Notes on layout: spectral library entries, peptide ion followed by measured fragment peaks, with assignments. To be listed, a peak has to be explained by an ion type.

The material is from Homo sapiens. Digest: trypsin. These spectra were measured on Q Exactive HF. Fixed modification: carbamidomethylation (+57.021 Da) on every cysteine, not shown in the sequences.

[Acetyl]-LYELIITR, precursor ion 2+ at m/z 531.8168
112.0874 3 immonium R-NH3
128.1076 100 a1
129.1134 4 immonium R
136.0763 32 immonium Y
158.0941 5 y1-NH3
175.1199 28 y1
187.1459 5 internal IT-CO
197.1300 4 internal IT-H2O
199.1799 7 internal LI-CO
215.1405 8 internal IT
227.1771 6 internal LI
243.1367 5 internal EL
259.1418 6 y2-NH3
265.1208 4 internal YE-CO
276.1691 6 y2
291.1717 44 a2
293.1163 5 internal YE
301.1569 5 b2-H2O
319.1663 13 b2
356.2215 5 internal ELI
372.2271 7 y3-NH3
389.2529 15 y3
406.2007 5 internal YEL
448.2090 12 b3
502.3378 25 y4
519.2850 3 internal YELI
615.4239 48 y5
726.4595 6 y6-H2O
744.4658 89 y6
907.5302 43 y7
Est. probability: 0.85